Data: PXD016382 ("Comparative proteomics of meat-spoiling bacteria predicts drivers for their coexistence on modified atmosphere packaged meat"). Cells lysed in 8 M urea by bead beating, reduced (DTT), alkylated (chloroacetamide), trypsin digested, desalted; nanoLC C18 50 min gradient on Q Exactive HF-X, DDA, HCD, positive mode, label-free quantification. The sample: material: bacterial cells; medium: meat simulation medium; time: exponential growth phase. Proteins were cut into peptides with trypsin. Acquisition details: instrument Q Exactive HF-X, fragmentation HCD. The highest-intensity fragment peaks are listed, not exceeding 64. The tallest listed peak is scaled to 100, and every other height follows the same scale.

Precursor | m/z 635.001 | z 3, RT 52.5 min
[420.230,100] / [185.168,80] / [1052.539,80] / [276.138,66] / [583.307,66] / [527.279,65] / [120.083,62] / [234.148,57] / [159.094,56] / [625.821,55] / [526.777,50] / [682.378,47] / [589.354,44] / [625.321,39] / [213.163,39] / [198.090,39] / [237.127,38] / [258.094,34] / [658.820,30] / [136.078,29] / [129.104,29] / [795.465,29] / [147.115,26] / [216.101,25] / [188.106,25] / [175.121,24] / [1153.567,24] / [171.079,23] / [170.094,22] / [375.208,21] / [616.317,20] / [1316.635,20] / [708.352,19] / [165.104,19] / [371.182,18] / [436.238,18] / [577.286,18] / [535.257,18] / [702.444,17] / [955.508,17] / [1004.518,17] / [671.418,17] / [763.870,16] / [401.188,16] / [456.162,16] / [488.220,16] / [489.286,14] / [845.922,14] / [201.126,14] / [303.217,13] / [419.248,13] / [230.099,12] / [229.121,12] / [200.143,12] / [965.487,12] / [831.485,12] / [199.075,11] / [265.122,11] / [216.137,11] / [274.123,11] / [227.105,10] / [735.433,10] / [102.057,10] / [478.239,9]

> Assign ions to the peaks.
175.121 is y_1 +R, 303.217 is y_2 +K, 489.286 is y_4 +GE, 735.433 is y_6 +VF, 965.487 is y_8 +DD, 1153.567 is y_10 +TS, 577.286 is y_10²⁺, 1316.635 is y_11 +Y, 658.820 is y_11²⁺, 708.352 is y_12²⁺ +V, 845.922 is y_14²⁺ +FQ, 213.163 is b_2 +VI, 763.870 is y_13-NH3²⁺, 185.168 is a_2, 375.208 is FQV internal, 102.057 is immonium E, 120.083 is immonium F, 136.078 is immonium Y

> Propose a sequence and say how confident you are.
VIFQVYTSDDVFGEKR
Assignment confidence: confident
Likely interfering peptide: QSPC(+57.02)LVFFNR (2+, m/z 634.33): 216.101 is b_2, 436.238 is y_3, 583.307 is y_4, 682.378 is y_5, 795.465 is y_6